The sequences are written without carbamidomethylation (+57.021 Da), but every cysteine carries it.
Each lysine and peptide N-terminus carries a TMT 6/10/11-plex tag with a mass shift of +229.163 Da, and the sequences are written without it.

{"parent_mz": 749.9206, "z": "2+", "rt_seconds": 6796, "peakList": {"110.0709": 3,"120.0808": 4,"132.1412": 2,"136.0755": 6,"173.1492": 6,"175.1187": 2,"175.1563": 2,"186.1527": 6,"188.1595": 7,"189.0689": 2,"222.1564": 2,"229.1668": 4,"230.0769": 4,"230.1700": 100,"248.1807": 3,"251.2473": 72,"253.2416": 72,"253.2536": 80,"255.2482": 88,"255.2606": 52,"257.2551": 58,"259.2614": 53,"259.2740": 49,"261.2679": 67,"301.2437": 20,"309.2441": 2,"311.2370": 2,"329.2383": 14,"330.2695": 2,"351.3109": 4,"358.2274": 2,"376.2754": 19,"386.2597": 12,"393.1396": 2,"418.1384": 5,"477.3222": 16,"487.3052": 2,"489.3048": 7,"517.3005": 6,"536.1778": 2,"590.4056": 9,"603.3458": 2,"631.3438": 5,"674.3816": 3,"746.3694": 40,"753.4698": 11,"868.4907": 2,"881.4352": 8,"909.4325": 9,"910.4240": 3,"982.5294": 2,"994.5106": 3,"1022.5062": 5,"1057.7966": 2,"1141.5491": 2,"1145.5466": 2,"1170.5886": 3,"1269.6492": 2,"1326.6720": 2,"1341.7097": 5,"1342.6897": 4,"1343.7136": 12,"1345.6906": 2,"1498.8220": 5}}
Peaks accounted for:
136.0755 imm. Y
230.1700 tag ion
301.2437 a1
329.2383 b1
376.2754 y1
386.2597 b2
477.3222 y2
489.3048 a3
517.3005 b3
590.4056 y3
603.3458 a4
631.3438 b4
746.3694 b5
753.4698 y4
868.4907 y5
881.4352 a6
909.4325 b6
1498.8220 precursor
Sequence: VGMNDYLTK
Chance of being right: 99%
Modified residues: only the fixed ones
Calculated monoisotopic mass: 1497.8267 Da
Explained intensity: 29%
Bond coverage: 8 of 8
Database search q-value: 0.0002
Protein match: Aminopeptidase (MGAL_10B019629, A0A8B6D196)
Species: Mytilus galloprovincialis

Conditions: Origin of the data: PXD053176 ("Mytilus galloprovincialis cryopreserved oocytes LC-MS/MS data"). Sample origin: Mytilus galloprovincialis. Sample conditions: material: oocytes; multiplexed conditions: seawater control, DMSO 1.5 M, ethylene glycol 1.5 M, each cryoprotectant with flash freezing or monitored slow freezing; fraction: 5. Digestion of the proteins employed trypsin. Note that the instrument was LTQ Orbitrap Elite.